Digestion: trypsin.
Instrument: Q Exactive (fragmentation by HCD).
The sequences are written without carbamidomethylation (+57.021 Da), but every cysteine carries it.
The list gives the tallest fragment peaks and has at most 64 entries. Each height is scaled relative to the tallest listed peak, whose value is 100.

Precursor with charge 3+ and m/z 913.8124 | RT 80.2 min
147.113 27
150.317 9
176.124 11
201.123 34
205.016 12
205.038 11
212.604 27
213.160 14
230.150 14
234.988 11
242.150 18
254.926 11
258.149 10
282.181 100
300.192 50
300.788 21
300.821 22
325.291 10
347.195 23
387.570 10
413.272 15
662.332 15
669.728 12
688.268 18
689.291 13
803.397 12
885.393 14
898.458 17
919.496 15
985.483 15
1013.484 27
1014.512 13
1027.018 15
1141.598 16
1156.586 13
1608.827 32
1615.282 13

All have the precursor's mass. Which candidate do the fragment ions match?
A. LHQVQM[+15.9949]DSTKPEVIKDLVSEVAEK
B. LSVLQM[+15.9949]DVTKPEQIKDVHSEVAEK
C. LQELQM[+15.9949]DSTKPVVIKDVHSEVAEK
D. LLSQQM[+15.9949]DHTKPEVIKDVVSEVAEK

Pick B, LSVLQM[+15.9949]DVTKPEQIKDVHSEVAEK.

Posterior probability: 99%
Assignments:
y1: 147.113
y3: 347.195
y6: 662.332
y8: 898.458
y9: 1013.484
y10: 1141.598
y14: 1608.827
y16^2: 919.496
b2: 201.123
b3: 300.192
b4: 413.272
b7: 803.397
y2-18: 258.149
b3-18: 282.181
b9-18: 985.483
internal-VL: 213.160
internal-TK: 230.150
internal-LQ: 242.150